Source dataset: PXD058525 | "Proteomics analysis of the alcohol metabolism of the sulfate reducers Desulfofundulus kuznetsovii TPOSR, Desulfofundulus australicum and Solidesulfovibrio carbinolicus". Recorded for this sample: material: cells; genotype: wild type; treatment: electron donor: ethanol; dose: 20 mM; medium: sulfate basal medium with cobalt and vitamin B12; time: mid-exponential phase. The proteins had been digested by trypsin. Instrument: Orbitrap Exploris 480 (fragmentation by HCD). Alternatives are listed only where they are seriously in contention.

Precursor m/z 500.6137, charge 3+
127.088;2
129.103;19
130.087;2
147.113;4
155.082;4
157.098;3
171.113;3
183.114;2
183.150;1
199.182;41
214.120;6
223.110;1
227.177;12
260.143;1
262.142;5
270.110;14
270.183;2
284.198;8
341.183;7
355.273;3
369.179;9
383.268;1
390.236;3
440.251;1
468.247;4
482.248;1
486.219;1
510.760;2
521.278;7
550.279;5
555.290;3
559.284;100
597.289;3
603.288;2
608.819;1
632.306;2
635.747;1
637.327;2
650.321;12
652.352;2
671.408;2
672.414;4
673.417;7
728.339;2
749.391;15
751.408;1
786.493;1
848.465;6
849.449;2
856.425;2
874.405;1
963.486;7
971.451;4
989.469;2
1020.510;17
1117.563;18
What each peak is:
int PG-CO 127.088
y1-H2O 129.103
y1-NH3 130.087
y1 147.113
int PG 155.082
int GV 157.098
int IG 171.113
a2 199.182
b2 227.177
int MK 260.143
y2 262.142
int PGD 270.110
int IGV 270.183
b3 284.198
a4 355.273
int VPGD 369.179
b4 383.268
y3 390.236
int PGDVV 468.247
y8 2+ 482.248
y9 2+ 510.760
y4 521.278
y10-H2O 2+ 550.279
y10 2+ 559.284
int PGDVVE 597.289
y11 2+ 608.819
y5-H2O 632.306
y12 2+ 637.327
y5 650.321
y6 749.391
y7 848.465
y8 963.486
y9 1020.510
y10 1117.563
Proposed peptide: IIGVPGDVVEMKDK
Assignment confidence: firm, 99%
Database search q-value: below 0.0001